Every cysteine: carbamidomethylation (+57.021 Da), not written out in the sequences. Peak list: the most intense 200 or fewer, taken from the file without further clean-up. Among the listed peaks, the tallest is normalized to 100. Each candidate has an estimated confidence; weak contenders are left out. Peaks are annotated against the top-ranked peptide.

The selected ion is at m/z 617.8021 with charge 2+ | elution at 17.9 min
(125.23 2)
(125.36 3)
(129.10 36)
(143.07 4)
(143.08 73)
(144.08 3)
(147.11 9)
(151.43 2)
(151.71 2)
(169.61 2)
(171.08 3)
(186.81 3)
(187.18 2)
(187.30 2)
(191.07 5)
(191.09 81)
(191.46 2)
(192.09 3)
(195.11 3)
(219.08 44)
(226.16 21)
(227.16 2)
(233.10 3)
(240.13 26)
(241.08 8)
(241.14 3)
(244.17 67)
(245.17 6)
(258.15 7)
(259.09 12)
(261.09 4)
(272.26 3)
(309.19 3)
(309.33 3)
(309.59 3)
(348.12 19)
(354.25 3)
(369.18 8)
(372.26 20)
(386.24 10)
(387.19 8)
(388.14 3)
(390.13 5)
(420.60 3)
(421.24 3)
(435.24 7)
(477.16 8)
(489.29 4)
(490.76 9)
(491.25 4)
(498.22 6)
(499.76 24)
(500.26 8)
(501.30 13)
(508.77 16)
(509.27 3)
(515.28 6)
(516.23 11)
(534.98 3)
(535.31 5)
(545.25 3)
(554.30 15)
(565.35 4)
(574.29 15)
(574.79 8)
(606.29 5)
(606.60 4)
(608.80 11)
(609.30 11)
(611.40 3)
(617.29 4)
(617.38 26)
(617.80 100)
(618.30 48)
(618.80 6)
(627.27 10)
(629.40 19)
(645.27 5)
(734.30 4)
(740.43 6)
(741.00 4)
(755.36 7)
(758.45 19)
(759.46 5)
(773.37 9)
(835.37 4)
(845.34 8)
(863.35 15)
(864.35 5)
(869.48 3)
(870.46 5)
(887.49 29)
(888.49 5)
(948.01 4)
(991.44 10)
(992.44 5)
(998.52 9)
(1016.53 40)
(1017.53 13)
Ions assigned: 147.11 y1, 244.17 y2, 372.26 y3, 501.30 y4, 629.40 y5, 758.45 y6, 887.49 y7, 1016.53 y8, 508.77 y8^2, 574.29 y9^2, 219.08 b2, 348.12 b3, 477.16 b4, 734.30 b6, 863.35 b7, 991.44 b8, 129.10 y1-H2O, 226.16 y2-H2O, 354.25 y3-H2O, 740.43 y6-H2O, 869.48 y7-H2O, 870.46 y7-NH3, 435.24 y7-H2O^2, 998.52 y8-H2O, 499.76 y8-H2O^2, 845.34 b7-H2O, 191.09 a2, 608.80 p-H2O^2, 617.80 p^2, 233.10 internal-ME-CO, 240.13 internal-EK-H2O, 241.08 internal-EE-H2O, 258.15 internal-EK, 259.09 internal-EE, 261.09 internal-ME, 369.18 internal-EEK-H2O, 386.24 internal-KEK, 387.19 internal-EEK, 388.14 internal-EEE, 390.13 internal-MEE, 515.28 internal-EKEK, 516.23 internal-EEEK, 192.09 a2 13C, 227.16 y2-H2O 13C, 241.14 internal-EK-H2O 13C, 245.17 y2 13C, 500.26 y8-H2O^2 13C, 509.27 y8^2 13C, 574.79 y9^2 13C, 609.30 p-H2O^2 13C, 618.30 p^2 13C, 618.80 p^2 13C2, 759.46 y6 13C, 864.35 b7 13C, 888.49 y7 13C, 992.44 b8 13C, 1017.53 y8 13C
Rank 1: SMEEEKEKPK - confident, 99%
Bonds covered: 9 of 9
Protein's organism: Homo sapiens
Precursor neutral mass: 1233.590 Da
Residues whose order the peaks leave open: none

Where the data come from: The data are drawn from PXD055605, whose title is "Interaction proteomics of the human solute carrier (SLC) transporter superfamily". The sample derives from Homo sapiens. Experimental condition: strain: HEK 293 Jump In T-REx; material: cells; genotype: overexpression of strep-HA-tagged SLC15A3; treatment: doxycycline induction; dose: 1 µg/mL doxycycline; time: 24 h induction; medium: high-glucose DMEM with 10% FBS; extract: StrepTactin affinity purification. Proteins were digested with trypsin. For these measurements the instrument was Q Exactive and fragmentation was done by HCD.